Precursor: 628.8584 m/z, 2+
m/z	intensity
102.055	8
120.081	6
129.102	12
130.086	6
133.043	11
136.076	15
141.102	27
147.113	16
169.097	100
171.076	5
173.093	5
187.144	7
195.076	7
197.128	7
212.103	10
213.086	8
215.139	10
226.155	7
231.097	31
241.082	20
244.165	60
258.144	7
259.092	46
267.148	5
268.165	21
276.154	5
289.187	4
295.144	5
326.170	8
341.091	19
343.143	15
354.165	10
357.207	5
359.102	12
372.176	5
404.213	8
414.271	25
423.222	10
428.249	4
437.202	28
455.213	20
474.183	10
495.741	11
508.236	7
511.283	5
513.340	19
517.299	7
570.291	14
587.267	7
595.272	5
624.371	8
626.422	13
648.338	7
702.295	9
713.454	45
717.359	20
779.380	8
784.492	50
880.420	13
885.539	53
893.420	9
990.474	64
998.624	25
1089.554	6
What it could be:
  EELTASLVGLPK: 99%
Chemical formula: C56H97N13O19
Calculated mass: 1255.7024 Da
Explained intensity: 49%
Bonds covered: 9 of 11
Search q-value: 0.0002
Neutral mass: 1255.702 Da
Peak annotations: 102.055 = a1; 129.102 = y1-H2O; 130.086 = y1-NH3; 147.113 = y1; 173.093 = internal TA; 187.144 = internal LT-CO; 197.128 = internal LT-H2O; 215.139 = internal LT; 226.155 = y2-H2O; 231.097 = a2; 241.082 = b2-H2O; 244.165 = y2; 259.092 = b2; 268.165 = internal GLP; 354.165 = b3-H2O; 372.176 = b3; 414.271 = y4; 455.213 = b4-H2O; 513.340 = y5; 626.422 = y6; 713.454 = y7; 784.492 = y8; 885.539 = y9; 998.624 = y10

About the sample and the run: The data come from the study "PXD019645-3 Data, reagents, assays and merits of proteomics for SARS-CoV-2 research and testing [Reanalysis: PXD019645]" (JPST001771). The sample: material: cells. Proteins were proteolysed with trypsin. Data were collected on Orbitrap Fusion Lumos.